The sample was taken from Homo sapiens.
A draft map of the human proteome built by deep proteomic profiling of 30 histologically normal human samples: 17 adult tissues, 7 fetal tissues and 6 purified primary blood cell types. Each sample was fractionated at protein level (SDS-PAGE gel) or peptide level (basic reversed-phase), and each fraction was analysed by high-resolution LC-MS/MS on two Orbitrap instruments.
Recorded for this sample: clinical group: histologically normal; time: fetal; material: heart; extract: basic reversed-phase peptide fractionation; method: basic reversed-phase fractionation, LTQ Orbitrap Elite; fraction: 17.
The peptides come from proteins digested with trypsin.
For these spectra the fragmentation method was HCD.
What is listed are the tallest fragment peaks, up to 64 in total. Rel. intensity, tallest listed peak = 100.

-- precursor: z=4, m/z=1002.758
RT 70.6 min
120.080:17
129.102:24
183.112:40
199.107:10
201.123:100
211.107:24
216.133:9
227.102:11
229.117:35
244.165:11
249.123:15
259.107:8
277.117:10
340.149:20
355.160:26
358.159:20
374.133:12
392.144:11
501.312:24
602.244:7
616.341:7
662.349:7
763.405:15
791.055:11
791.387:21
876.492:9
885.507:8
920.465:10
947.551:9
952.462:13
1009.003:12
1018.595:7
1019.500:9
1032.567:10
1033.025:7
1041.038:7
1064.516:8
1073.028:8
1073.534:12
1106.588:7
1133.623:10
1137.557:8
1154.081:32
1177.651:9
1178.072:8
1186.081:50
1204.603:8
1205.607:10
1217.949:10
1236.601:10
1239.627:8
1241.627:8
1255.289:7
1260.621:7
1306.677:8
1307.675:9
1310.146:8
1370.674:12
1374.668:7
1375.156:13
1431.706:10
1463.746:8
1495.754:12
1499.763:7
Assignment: EVEFDASKIKIEFTPEQIEEFKEAFM(ox)LFDRTPK - 99%
Molecular formula: C184H279N41O57S
Monoisotopic mass: 4006.9914 Da
Intensity explained: 78%
Protein: Myosin light chain 3 (MYL3, P08590)
Residues: 34-66
Taxon: Homo sapiens
Measured neutral mass: 4007.003 Da
Order not fixed by the main ion series: E1-V2, F4-I9, K10-I11, E19-K22, A24-M26, R30-T31, P32-K33
Peak identities: 120.080 is imm(F); 129.102 is y1-H2O; 199.107 is int. TP; 201.123 is a2; 211.107 is b2-H2O; 216.133 is int. SK; 227.102 is int. PE; 229.117 is b2; 244.165 is y2; 249.123 is int. FT; 259.107 is int. EF-H2O; 277.117 is int. EF; 340.149 is b3-H2O; 355.160 is int. PEQ; 358.159 is b3; 374.133 is int. EFD-H2O; 392.144 is int. EFD; 501.312 is y4; 602.244 is b5-H2O; 616.341 is y5; 763.405 is y6; 791.055 is y19^3; 791.387 is y19^3 isotope; 876.492 is y7; 920.465 is y15-CH4SO^2; 952.462 is y15^2; 1009.003 is y16^2; 1019.500 is b9; 1041.038 is y17-CH4SO^2; 1064.516 is y17-NH3^2; 1073.028 is y17^2; 1073.534 is y17^2 isotope; 1106.588 is y9-CH4SO; 1137.557 is y18^2; 1154.081 is y19-CH4SO^2; 1186.081 is y19^2; 1204.603 is y20-CH4SO^2; 1236.601 is y20^2; 1241.627 is y10; 1260.621 is y31^3; 1306.677 is y11-CH4SO; 1307.675 is y11-CH4SO isotope; 1310.146 is y21^2; 1370.674 is y11; 1374.668 is y22^2